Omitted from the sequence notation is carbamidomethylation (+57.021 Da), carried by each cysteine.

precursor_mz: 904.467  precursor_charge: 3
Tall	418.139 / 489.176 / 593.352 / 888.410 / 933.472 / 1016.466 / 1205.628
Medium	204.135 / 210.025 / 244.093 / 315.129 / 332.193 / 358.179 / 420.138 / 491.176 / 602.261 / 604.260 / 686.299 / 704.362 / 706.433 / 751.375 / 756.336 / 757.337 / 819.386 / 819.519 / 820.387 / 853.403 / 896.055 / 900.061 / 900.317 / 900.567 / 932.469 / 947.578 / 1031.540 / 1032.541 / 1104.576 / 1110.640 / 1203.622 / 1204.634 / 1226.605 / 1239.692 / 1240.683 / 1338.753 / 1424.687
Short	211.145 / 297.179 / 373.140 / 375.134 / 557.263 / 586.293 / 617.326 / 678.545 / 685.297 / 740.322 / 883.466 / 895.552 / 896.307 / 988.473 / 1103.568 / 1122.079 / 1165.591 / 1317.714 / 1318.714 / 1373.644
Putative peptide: (pyro)-QVREDELYPLM(ox)VEYQLLPHLAR 99%
Modifications: cyclisation to pyroglutamate on the N-terminus and oxidation on M11 | Calculated monoisotopic mass: 2710.3789 Da | Matched intensity: 29% | Bond coverage: 12 of 21 | Organism: Synechocystis sp.
Fragment matches: 1016.47 (b8), 593.35 (y5), 706.43 (y6), 853.40 (b7), 358.18 (internal PLM(ox)), 947.58 (y8), 1110.64 (y9), 819.52 (y7), 1226.61 (b10), 1338.75 (y11), 1239.69 (y10), 988.47 (a8), 297.18 (y5++), 740.32 (b6), 586.29 (internal PLM(ox)VE), 1373.64 (b11), 557.26 (b9++)

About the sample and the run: The analysed material came from Synechocystis sp. PCC 6803 substr. GT-I. Recorded for this sample: strain: PCC 6803 substrain GT-I; material: cells; medium: BG-11; setting: turbidostat photobioreactor, artificial day-night light regime, 7% CO2. Digestion enzyme: trypsin. Instrument and fragmentation method: Q Exactive HF, HCD.